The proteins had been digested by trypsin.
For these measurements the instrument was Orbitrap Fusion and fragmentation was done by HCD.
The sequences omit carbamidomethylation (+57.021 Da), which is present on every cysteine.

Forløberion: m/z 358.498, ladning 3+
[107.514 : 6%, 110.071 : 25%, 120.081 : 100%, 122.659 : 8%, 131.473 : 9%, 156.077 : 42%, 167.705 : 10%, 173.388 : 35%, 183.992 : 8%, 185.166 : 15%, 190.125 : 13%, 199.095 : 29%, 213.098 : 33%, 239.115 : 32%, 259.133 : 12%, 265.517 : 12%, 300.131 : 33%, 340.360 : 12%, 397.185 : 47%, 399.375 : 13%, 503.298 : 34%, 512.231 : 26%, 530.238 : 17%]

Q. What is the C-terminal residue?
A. H (histidine).

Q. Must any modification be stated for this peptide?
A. No reportable modification.

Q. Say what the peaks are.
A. {"120.08": "immonium F", "397.19": "y4", "156.08": "y1", "300.13": "y3", "213.10": "y2", "239.12": "b2", "199.10": "y4^2", "512.23": "b5-18", "110.07": "immonium H", "530.24": "b5"}

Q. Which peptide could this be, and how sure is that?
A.
1. THGFSFPSGH, 0.99

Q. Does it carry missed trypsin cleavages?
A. None.

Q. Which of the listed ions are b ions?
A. b2 and b5.

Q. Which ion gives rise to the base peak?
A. Assignment for m/z 120.081: immonium F, i.e. the immonium ion of phenylalanine.